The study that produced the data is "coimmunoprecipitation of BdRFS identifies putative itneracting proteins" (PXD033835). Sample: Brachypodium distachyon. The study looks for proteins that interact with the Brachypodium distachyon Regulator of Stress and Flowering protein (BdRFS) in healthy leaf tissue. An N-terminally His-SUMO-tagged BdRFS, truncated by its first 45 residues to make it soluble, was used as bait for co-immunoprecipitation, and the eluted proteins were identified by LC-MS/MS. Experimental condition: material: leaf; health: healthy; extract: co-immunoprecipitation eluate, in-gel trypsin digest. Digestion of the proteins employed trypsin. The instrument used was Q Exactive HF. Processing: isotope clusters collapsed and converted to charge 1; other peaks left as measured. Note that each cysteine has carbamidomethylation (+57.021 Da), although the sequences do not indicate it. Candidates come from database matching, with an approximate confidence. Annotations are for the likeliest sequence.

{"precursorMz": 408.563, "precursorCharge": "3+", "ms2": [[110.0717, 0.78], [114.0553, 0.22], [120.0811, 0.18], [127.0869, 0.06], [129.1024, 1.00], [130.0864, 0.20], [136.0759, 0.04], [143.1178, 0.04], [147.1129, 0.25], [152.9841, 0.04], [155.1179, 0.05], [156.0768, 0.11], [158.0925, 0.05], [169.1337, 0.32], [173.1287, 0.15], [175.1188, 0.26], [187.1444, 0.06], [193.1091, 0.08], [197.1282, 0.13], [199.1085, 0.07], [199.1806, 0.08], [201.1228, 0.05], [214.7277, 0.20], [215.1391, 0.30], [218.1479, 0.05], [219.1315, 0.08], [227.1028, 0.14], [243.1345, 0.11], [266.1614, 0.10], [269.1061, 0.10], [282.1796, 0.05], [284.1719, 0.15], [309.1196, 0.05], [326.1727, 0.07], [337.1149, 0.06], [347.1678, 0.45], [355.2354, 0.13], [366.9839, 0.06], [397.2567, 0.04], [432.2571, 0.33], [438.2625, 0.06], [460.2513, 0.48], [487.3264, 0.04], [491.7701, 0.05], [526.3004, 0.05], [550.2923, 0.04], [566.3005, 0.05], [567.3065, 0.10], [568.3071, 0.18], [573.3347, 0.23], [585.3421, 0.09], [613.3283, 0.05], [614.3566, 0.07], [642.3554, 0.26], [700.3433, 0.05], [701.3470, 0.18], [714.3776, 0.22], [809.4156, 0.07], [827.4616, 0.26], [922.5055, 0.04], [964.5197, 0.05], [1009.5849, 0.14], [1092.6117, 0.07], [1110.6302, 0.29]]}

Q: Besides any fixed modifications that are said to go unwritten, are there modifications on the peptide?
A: Yes, namely acetylation on the N-terminus.

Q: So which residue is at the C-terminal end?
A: K, lysine.

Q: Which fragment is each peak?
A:
110.0717,immonium H
114.0553,b(1)+
129.1024,y(1)-H2O+
130.0864,y(1)-NH3+
147.1129,y(1)+
266.1614,y(2)-H2O+
284.1719,y(2)+
397.2567,y(3)+
526.3004,y(4)+
809.4156,b(7)-H2O+
922.5055,b(8)-H2O+
1009.5849,y(8)+
1092.6117,y(9)-H2O+
1110.6302,y(9)+

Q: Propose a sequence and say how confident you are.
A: [Acetyl]-ATLRVDEIHK (very high)

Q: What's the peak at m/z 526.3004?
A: m/z 526.3004 is due to y(4)+, that is, the last 4 residues (EIHK), charge 1+.